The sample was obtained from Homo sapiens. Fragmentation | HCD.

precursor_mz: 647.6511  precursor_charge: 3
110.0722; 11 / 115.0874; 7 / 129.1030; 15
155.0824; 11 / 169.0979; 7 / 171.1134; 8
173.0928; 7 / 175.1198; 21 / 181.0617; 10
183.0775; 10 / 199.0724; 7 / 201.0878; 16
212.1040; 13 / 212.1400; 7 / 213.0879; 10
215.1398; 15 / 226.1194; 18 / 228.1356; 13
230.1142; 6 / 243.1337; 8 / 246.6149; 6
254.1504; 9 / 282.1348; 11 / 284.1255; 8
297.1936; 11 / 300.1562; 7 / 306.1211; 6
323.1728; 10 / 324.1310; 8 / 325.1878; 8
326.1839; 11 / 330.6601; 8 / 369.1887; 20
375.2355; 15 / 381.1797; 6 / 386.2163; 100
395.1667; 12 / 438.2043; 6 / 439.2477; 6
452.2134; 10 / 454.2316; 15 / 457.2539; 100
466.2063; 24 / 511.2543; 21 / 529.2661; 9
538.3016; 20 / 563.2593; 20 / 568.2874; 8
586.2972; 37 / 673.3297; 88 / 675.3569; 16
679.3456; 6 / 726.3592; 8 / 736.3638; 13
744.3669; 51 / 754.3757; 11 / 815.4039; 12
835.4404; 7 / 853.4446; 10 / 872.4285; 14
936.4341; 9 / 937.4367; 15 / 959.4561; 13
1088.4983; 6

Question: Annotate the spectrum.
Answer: y1 at 175.1198, y4 at 386.2163, y5 at 457.2539, y6 at 586.2972, y7 at 673.3297, y8 at 744.3669, y9 at 815.4039, y10 at 872.4285, y11 at 959.4561, y12 at 1088.4983, b2 at 201.0878, b3 at 300.1562, b5 at 529.2661, b8 at 754.3757, b9 at 853.4446, y4-NH3 at 369.1887, y6-H2O at 568.2874, y8-H2O at 726.3592, b2-H2O at 183.0775, b5-H2O at 511.2543, b7-H2O at 679.3456, b8-H2O at 736.3638, b9-H2O at 835.4404, a2 at 173.0928, int PG at 155.0824, int PA at 169.0979, int AV at 171.1134, int PGG at 212.1040, int PAG at 226.1194, int VQ at 228.1356, int QT at 230.1142, int PAGV at 325.1878, int PAGVE at 454.2316

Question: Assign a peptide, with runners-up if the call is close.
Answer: EAVQTPAGVESGAASEAPGGR, probability 0.99

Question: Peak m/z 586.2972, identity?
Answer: You are looking at y6 at m/z 586.2972, which corresponds to the last 6 residues (EAPGGR), charge 1+.